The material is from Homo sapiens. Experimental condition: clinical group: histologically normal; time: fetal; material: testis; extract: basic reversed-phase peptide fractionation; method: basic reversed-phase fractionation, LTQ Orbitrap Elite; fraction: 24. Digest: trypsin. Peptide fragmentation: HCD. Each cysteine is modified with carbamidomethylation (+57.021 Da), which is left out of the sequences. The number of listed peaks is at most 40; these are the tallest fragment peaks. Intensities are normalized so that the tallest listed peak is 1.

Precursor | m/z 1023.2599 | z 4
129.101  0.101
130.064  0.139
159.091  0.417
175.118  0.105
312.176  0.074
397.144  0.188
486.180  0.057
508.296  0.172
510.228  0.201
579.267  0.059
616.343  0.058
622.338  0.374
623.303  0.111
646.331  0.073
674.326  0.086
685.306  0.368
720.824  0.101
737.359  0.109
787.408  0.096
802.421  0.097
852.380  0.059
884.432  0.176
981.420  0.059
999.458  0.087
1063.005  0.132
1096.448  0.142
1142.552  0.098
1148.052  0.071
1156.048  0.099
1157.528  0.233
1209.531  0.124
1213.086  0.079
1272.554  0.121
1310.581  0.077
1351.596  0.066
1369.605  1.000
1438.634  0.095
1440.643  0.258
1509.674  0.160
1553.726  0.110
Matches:
  [+43.0058]-ESHLLNDEDLTQAKPIYGGWLLLAPDGTDFDNPVHR: 0.99
Modified residues: carbamylation on the N-terminus; Calculated monoisotopic mass: 4088.9868 Da; Precursor mass error: +5.8 ppm; Cleavages seen: 23 of 35; From protein: Myosin phosphatase Rho-interacting protein (MPRIP, Q6WCQ1); Organism: Homo sapiens; Measured neutral mass: 4089.010 Da; Order taken from the database: E1-H3, L5-N6, K14-G19, G27-T28, F30-D31, P33-V34
Peak labels: {"159.091": "W immonium", "175.118": "y1", "312.176": "y2", "397.144": "b3", "486.180": "internal-PDGTD", "508.296": "y4", "510.228": "b4", "579.267": "y10²⁺", "622.338": "y5", "674.326": "internal-PIYGGW", "685.306": "y12²⁺", "720.824": "y13²⁺", "737.359": "b6", "852.380": "b7", "884.432": "y7", "981.420": "b8", "999.458": "y8", "1063.005": "b19²⁺", "1096.448": "b9", "1156.048": "b20²⁺", "1157.528": "y10", "1209.531": "b10", "1272.554": "y11", "1310.581": "b11", "1351.596": "y12-H2O", "1369.605": "y12", "1438.634": "b12", "1440.643": "y13", "1509.674": "b13", "1553.726": "y14"}